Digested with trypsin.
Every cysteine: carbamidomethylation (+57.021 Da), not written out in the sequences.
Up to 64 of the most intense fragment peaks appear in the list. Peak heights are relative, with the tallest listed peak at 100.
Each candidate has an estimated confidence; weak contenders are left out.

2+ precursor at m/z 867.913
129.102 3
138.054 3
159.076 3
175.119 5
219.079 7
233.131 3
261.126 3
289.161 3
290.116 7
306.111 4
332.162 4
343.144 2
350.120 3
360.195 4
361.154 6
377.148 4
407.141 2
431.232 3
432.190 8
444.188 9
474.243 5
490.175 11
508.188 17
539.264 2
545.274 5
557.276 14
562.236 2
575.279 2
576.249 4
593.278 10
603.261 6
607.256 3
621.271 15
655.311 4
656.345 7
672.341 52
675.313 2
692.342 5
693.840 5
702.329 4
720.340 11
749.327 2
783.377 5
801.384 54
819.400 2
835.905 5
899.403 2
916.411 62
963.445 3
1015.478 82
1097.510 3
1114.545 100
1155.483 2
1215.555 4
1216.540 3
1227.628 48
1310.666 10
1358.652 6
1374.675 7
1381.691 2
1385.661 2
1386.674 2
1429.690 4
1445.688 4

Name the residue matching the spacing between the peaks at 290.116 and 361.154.
Gap of 71.038 observed, consistent with residue mass 71.037 for alanine (A).

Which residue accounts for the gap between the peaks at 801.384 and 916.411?
The gap amounts to 115.027; the matching residue is aspartate (D) at residue mass 115.027.

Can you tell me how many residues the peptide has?
16 residues long.

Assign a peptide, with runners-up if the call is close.
1. TGMAM(+15.99)IVVDEPTGQNR [0.95]

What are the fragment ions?
1114.545: y10
1015.478: y9
916.411: y8
801.384: y7
672.341: y6
1227.628: y11
508.188: b5
621.271: b6
557.276: y5-H2O
720.340: b7
490.175: b5-H2O
593.278: a6
1310.666: y12-CH4SO
444.188: b5-CH4SO
1374.675: y12
219.079: AM(+15.99) internal
290.116: b3
656.345: b7-CH4SO
603.261: b6-H2O
361.154: b4
783.377: y7-H2O
175.119: y1
835.905: prec-CH4SO++
692.342: a7
474.243: y4
702.329: b7-H2O
1445.688: y13
655.311: y6-NH3
332.162: AM(+15.99)I internal
360.195: M(+15.99)IV internal
159.076: b2
289.161: y2
1097.510: y10-NH3
350.120: MAM(+15.99) internal
233.131: M(+15.99)I-CO internal
261.126: M(+15.99)I internal
431.232: AM(+15.99)IV internal
819.400: b8
407.141: GMAM(+15.99) internal
343.144: b4-H2O

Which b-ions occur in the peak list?
b2, b3, b4, b5, b6, b7 and b8.

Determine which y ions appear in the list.
y1, y2, y4, y6, y7, y8, y9, y10, y11, y12 and y13.